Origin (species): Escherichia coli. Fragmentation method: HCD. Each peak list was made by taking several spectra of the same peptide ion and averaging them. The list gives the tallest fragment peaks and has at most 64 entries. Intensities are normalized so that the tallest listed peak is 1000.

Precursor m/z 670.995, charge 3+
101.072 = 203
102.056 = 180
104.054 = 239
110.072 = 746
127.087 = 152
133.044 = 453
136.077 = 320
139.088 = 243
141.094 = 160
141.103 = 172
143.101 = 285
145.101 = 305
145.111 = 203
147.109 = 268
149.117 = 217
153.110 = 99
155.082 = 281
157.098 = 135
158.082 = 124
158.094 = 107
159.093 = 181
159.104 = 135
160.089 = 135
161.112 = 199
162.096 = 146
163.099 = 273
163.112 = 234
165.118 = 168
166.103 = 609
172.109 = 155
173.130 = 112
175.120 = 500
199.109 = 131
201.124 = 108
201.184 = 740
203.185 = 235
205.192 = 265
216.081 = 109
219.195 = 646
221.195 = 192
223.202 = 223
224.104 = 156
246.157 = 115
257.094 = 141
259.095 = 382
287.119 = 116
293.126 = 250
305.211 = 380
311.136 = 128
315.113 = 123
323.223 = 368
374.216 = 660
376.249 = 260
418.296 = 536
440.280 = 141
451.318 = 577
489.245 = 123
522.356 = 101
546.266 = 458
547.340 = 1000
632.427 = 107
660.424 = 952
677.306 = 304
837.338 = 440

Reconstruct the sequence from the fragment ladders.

The precursor at m/z 670.995 with charge 3+ has a neutral mass of 2009.963 Da.

From a start of water plus a proton (19.018), the y ions read from the C-terminal end:
y1 175.120: +156.102 = R
y2 246.157: +71.037 = A
y3 374.216: +128.059 = Q
y4 489.245: +115.029 = maybe D
y5 546.266: +57.021 = G
y6 677.306: +131.040 = M
y 837.338: +160.032 = maybe C + G; order not shown
How far from the last y ion to MH+? 1173.63 = residues left unassigned

b ions: N-terminus first, starting mass one proton (1.007):
b1 418.296: +417.289 = L/I with the terminal +304.21
b2 547.340: +129.044 = E
b3 660.424: +113.084 = L/I

The complement of y 837.338 lies 514.22 from b 660.424: residues left unassigned

Combined: [+304.2054]-LEL<514.22><160.032>MG<115.029>QAR. These steps give only the mass of each gap. L stands for leucine or isoleucine, which have the same mass.

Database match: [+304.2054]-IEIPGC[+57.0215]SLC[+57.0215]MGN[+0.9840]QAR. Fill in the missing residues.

514.22 Da is PGC[+57.0215]SL, whose residues add up to 514.221.
160.032 Da is C[+57.0215], whose residues add up to 160.031.
115.029 Da is N[+0.9840], whose residues add up to 115.027.
Its calculated mass is 2009.964 Da, and the precursor gives 2009.963.

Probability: 0.99
Fragment ions:
m/z 175.12: y1
m/z 246.16: y2
m/z 374.22: y3
m/z 489.25: y4
m/z 546.27: y5
m/z 677.31: y6
m/z 837.34: y7
m/z 418.30: b1
m/z 547.34: b2
m/z 660.42: b3
m/z 158.09: y1-NH3
m/z 632.43: a3
m/z 315.11: int PGC[+57.0215]
m/z 101.07: immonium Q
m/z 102.06: immonium E
m/z 104.05: immonium M
m/z 133.04: immonium C(cam)
m/z 305.21: whole tag